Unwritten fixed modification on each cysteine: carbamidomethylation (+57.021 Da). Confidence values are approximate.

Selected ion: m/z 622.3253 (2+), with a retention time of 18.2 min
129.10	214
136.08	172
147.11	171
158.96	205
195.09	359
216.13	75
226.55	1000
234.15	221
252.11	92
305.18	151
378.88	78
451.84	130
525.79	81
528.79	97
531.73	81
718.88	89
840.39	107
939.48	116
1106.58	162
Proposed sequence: HGGPVAASYVASK
Chance of being right: 99%
Not ruled out: none
Modifications: none; Formula: C55H86N16O17; Calculated mass: 1242.6357 Da; Explained intensity: 51%; Bonds covered: 7 of 12; Order not shown by the fragments: P4-Y9
Fragment matches: b2 195.09; y2 234.15; y1-H2O 129.10; imm Y 136.08; y1 147.11; y12 1106.58; y3 305.18; b10 939.48; b9 840.39; b3 252.11; y2-H2O 216.13

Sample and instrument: Sample species: Fomitopsis pinicola. Proteins were proteolysed with trypsin. Instrument of acquisition: Orbitrap Exploris 480.